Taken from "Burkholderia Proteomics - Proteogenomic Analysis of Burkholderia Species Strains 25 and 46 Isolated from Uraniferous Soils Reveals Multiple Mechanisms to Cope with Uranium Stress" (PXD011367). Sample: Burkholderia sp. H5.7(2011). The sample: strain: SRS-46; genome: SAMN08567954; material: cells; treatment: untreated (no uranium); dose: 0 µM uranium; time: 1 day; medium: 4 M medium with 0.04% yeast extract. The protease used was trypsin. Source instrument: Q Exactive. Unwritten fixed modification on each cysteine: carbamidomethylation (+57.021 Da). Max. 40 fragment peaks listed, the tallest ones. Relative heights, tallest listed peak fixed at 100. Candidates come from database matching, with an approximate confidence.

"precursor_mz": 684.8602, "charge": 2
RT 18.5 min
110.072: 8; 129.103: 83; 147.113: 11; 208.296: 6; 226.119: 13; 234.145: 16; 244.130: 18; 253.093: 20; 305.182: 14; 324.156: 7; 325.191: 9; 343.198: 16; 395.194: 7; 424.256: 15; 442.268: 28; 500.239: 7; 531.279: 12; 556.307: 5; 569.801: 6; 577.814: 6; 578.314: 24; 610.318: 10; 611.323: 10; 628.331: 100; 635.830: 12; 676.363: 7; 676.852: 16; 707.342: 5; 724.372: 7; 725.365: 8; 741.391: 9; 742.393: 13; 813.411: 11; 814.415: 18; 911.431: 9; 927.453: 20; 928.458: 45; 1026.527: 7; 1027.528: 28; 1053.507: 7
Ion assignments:
ion	m/z
y1	147.113
y2	234.145
y3	305.182
y5	531.279
y6	628.331
y8	813.411
y9	927.453
y10	1026.527
y11^2+	577.814
b3	343.198
b4	442.268
b5	556.307
b7	741.391
y1-H2O	129.103
y6-H2O	610.318
b3-H2O	325.191
b4-H2O	424.256
int QP	226.119
int DK	244.130
int PPE	324.156
int PPEA	395.194
Peptide candidates:
1) VDKVNGQPPEASK: 99%
Mods: none
Theoretical neutral mass: 1367.7045 Da
Error: +1.0 ppm
Share of listed intensity explained: 62%
Backbone bonds with an ion: 9 of 12
Order not shown by the fragments: V1-D2, G6-Q7, P9-E10